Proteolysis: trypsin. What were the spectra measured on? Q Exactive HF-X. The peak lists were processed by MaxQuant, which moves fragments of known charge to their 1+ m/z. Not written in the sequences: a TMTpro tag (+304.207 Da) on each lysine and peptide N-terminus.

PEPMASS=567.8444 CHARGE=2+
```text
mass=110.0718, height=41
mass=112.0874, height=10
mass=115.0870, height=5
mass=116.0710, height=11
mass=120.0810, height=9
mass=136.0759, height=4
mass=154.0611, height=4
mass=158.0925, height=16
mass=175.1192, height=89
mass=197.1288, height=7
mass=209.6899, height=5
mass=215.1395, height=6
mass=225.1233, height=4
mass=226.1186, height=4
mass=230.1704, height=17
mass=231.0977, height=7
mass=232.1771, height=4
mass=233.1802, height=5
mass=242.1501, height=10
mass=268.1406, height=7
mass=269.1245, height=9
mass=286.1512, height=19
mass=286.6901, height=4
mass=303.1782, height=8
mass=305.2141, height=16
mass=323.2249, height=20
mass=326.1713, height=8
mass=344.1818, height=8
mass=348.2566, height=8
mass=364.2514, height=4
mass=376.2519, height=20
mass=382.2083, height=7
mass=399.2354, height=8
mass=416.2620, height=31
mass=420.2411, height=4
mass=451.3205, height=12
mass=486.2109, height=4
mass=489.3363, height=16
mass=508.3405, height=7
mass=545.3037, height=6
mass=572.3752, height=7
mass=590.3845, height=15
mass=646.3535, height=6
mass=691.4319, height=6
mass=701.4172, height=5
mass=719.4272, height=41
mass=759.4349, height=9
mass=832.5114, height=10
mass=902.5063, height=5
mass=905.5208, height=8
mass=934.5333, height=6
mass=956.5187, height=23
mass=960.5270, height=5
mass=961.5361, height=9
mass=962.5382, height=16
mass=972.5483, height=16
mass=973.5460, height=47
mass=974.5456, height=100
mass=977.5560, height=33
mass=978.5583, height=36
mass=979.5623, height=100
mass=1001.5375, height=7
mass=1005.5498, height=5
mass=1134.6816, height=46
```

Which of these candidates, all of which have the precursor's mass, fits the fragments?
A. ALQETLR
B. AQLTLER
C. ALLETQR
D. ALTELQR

ALTELQR (D). Counting the matched b and y ions gives 5 for A, 3 for B, 7 for C and 11 for D.

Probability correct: 0.99
Assignments: y1 175.12 | y2 303.18 | y3 416.26 | y4 545.30 | y5 646.35 | y6 759.43 | b1 376.25 | b2 489.34 | b3 590.38 | b4 719.43 | b5 832.51 | y1-NH3 158.09 | y2-NH3 286.15 | y3-NH3 399.24 | b3-H2O 572.38 | b4-H2O 701.42 | a1 348.26 | a4 691.43 | precursor 1134.68 | LTE-H2O internal 326.17 | LTE internal 344.18 | Imm-R-NH3 112.09 | tag ion 305.21